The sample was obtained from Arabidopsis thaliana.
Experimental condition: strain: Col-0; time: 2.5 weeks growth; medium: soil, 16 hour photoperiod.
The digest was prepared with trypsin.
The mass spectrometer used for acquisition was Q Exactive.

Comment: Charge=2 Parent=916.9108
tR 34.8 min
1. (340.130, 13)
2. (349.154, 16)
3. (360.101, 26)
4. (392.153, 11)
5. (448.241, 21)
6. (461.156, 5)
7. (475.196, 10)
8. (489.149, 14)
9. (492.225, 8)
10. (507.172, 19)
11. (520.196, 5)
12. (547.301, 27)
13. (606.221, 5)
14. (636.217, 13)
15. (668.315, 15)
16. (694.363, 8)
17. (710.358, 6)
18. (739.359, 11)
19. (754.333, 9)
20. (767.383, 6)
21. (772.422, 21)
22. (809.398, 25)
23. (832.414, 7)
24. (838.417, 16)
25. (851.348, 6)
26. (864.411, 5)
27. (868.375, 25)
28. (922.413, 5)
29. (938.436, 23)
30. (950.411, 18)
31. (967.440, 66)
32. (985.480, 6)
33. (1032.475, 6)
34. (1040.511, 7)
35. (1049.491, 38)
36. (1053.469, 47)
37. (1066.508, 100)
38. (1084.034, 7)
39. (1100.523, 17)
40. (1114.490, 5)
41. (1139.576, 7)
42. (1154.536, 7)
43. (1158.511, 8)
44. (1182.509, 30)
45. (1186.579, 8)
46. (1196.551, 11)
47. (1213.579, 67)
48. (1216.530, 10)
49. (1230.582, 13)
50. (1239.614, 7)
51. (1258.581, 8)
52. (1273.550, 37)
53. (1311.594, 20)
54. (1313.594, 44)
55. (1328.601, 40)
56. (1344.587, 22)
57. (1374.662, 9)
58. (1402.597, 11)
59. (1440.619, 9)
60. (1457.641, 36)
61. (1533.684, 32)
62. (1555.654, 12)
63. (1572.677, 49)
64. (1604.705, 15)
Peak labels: 1216.530 is y10; 1313.594 is y11; 1533.684 is y13; 1604.705 is y14; 754.333 is b7; 868.375 is b8; 967.440 is b9; 1066.508 is b10; 1213.579 is b11; 1328.601 is b12; 1457.641 is b13; 1572.677 is b14; 851.348 is b15++; 340.130 is b4-NH3; 950.411 is b9-NH3; 1049.491 is b10-NH3; 1196.551 is b11-NH3; 1311.594 is b12-NH3; 1440.619 is b13-NH3; 1555.654 is b14-NH3; 360.101 is int. DED; 489.149 is int. DEDE; 507.172 is int. FDED; 547.301 is int. PHNVV; 694.363 is int. PHNVVF
Likeliest peptide: NNAGYPHNVVFDEDEI
Estimated probability: 99%
Also possible: none in contention
Modifications: none | Error: +3.1 ppm | Share of listed intensity explained: 59% | Bonds covered: 13 of 15 | Termini: one end was not made by the enzyme | Stretches of unproven order: G4-Y5